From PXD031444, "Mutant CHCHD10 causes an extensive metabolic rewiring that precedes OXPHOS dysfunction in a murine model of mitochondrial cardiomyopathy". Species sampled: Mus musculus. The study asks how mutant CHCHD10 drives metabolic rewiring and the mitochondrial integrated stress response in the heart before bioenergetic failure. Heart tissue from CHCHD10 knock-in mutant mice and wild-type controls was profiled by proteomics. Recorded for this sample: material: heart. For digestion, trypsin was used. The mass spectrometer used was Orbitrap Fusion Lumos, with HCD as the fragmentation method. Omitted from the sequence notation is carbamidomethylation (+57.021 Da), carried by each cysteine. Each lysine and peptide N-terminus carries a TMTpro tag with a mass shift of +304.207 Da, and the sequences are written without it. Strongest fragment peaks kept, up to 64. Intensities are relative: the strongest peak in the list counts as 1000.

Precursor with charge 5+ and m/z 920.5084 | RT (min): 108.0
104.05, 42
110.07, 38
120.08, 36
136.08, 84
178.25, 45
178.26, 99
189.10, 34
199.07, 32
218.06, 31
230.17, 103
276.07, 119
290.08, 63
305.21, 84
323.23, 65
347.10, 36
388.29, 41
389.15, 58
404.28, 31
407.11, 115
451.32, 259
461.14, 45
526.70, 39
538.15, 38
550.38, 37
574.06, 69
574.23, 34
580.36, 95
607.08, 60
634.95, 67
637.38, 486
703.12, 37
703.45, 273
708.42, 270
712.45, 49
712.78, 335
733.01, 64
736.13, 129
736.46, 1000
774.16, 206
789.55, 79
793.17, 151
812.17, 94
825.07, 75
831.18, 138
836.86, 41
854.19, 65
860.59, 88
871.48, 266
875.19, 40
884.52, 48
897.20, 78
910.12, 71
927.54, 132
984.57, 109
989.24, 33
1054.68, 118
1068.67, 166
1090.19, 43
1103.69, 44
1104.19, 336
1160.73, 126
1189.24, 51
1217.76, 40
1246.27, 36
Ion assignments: 451.32 [y1] | 580.36 [y2] | 637.38 [y3] | 708.42 [y4] | 871.48 [y5] | 984.57 [y6] | 404.28 [b1] | 634.95 [b3^2+] | 733.01 [b5^2+] | 789.55 [b6^2+] | 526.70 [b6^3+] | 825.07 [b7^2+] | 550.38 [b7^3+] | 860.59 [b8^2+] | 574.06 [b8^3+] | 910.12 [b9^2+] | 607.08 [b9^3+] | 1068.67 [b12^2+] | 712.78 [b12^3+] | 1104.19 [b13^2+] | 736.46 [b13^3+] | 1160.73 [b14^2+] | 774.16 [b14^3+] | 1189.24 [b15^2+] | 793.17 [b15^3+] | 1217.76 [b16^2+] | 812.17 [b16^3+] | 1246.27 [b17^2+] | 831.18 [b17^3+] | 884.52 [b18^3+] | 927.54 [b19^3+] | 218.06 [internal GC] | 276.07 [internal CD] | 290.08 [internal CE] | 347.10 [internal GCE] | 389.15 [internal CDI] | 407.11 [internal MCD] | 538.15 [internal MMCD] | 104.05 [imm. M] | 136.08 [imm. Y] | 305.21 [cleaved tag]
Peptide call: VKKPVIAAVN(-nh3)GYALGGGCELAMMCDIIYAGEK
Conf.: 0.70
Other possibilities: something else (0.30)
Precursor neutral mass: 4597.506 Da